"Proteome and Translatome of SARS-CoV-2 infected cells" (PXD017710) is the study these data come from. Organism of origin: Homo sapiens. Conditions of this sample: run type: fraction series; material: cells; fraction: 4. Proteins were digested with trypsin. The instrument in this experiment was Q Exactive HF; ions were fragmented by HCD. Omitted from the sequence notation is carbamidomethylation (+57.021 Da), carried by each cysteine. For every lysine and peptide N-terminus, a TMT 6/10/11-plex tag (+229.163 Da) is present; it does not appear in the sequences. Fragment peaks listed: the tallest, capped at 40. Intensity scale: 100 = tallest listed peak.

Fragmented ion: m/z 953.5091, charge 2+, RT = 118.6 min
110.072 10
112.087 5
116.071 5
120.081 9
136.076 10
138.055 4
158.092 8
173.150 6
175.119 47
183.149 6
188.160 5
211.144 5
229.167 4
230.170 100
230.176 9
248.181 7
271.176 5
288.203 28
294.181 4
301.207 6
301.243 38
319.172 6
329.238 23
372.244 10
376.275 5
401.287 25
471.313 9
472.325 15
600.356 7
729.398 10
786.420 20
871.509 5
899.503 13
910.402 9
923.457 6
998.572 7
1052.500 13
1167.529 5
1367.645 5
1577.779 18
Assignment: VPLTVDEIASFGEGSR
Posterior probability: 0.90
PTMs: only the fixed ones
Calculated mass: 1905.0046 Da
Precursor error: -0.5 ppm
Explained intensity: 53%
Bond coverage: 7 of 15
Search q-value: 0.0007
From protein: FYVE and coiled-coil domain-containing protein 1 (FYCO1, Q9BQS8)
Location: 1350-1365
Taxon: Homo sapiens
What each peak is: 112.09 imm(R-NH3), 120.08 imm(F), 158.09 y1-NH3, 175.12 y1, 230.17 cleaved tag, 301.24 a1, 319.17 y3, 329.24 b1, 923.46 y9, 1052.50 y10, 1167.53 y11, 1367.65 y13, 1577.78 y15